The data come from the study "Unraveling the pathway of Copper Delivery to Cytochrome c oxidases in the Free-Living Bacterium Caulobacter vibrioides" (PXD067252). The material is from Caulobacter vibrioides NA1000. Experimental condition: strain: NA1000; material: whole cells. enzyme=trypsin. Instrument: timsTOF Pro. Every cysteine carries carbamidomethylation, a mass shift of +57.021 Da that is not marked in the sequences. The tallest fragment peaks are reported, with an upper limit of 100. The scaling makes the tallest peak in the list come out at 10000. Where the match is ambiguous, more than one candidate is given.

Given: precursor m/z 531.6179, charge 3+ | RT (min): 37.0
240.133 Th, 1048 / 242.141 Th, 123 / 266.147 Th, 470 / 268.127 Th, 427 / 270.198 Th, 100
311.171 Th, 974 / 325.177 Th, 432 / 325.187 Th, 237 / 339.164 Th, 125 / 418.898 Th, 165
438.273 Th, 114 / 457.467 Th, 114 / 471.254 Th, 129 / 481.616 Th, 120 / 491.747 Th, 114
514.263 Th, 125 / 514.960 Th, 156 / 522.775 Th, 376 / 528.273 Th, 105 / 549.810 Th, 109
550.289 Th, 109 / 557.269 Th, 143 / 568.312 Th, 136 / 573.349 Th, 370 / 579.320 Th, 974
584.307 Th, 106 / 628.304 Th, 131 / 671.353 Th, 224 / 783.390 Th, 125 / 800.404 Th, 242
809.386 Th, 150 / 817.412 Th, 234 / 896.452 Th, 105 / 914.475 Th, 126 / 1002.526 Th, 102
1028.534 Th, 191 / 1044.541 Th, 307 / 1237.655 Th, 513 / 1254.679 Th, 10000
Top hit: GD(-h2o)IAPINIEDELRR (confidence 40%); other (confidence 60%)
Fragment ions: 240.133 a3 | 268.127 b3 | 311.171 a4 | 325.187 internal PIN | 339.164 b4 | 438.273 internal PINI | 514.263 y8-NH3^2 | 522.775 y8^2 | 573.349 y4 | 579.320 y9^2 | 671.353 y5-NH3 | 800.404 y6-NH3 | 817.412 y6 | 1044.541 y8 | 1237.655 y10-NH3 | 1254.679 y10